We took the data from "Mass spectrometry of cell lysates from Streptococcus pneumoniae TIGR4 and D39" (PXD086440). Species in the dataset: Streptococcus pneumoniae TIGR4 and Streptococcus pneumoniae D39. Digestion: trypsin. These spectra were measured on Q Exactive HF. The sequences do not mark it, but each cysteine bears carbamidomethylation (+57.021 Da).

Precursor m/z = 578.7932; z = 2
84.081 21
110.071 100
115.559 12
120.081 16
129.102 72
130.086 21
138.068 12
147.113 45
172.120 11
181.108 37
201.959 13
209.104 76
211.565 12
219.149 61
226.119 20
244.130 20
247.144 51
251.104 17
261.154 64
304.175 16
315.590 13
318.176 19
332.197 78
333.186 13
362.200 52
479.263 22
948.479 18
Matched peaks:
84.081  imm K-NH3
110.071  imm H
129.102  y(1)-H2O+
130.086  y(1)-NH3+
147.113  y(1)+
181.108  a(2)+
209.104  b(2)+
304.175  b(3)-H2O+
362.200  y(4)+
948.479  y(9)+
Leading candidate: HAINMVESGAK
Probability: 90%
Mods: none
Formula: C48H81N15O16S
Precursor mass error: +1.0 ppm
Matched intensity: 50%
Backbone bonds with an ion: 3 of 10
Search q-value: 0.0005
Protein's organism: Streptococcus pneumoniae
Residues the ladder does not order: H1-A2, I3-E7, S8-A10